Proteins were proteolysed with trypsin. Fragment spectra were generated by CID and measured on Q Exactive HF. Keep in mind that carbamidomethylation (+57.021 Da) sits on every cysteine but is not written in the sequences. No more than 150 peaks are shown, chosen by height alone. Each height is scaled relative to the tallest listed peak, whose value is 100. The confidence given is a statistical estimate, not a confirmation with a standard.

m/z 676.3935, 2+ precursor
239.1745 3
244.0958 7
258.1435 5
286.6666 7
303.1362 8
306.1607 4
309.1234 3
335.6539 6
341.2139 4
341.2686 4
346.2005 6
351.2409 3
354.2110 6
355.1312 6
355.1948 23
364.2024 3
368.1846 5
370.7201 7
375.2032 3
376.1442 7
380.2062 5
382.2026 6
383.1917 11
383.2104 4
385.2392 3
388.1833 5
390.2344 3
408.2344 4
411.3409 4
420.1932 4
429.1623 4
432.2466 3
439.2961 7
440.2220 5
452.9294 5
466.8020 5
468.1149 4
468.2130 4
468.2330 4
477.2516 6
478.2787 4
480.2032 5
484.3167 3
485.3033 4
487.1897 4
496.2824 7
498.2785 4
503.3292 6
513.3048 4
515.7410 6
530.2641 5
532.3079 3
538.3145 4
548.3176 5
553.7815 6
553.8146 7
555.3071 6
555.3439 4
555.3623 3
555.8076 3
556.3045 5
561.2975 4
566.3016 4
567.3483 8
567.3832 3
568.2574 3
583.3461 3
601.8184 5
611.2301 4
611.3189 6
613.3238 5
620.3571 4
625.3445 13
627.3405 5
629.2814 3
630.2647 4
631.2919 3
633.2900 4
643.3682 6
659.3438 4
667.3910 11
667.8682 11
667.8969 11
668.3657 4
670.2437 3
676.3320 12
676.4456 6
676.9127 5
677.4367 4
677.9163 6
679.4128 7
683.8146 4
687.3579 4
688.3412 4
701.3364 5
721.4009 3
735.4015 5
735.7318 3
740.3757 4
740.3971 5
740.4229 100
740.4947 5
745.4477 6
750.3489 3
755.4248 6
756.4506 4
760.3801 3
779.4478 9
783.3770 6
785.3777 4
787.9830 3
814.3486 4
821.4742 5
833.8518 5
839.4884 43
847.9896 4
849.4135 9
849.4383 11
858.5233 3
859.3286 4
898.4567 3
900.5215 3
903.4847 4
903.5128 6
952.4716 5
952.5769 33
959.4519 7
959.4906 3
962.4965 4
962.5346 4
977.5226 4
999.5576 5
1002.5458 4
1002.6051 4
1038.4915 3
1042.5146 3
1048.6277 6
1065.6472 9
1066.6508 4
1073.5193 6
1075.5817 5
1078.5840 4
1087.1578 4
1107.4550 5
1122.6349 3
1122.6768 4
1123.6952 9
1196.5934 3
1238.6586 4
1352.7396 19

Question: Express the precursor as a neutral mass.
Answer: 1350.772 Da, calculated as (m/z − 1.00728) × 2.

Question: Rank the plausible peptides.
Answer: {"QTGLLVPAHIFR": "very high"}

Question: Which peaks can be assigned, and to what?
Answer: 643.3682 y5; 740.4229 y6; 370.7201 y6^2+; 839.4884 y7; 952.5769 y8; 1065.6472 y9; 1122.6768 y10; 513.3048 b5; 555.3071 y4-NH3; 1048.6277 y9-NH3; 382.2026 b4-H2O; 383.1917 b4-NH3; 496.2824 b5-NH3; 667.3910 parent-H2O^2+; 667.8969 parent-H2O^2+ 13C; 1066.6508 y9 13C

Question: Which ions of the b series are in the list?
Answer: b5.

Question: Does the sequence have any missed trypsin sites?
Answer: There are none.

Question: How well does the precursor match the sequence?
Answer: The computed m/z is 676.3959; the error is therefore -3.5 ppm.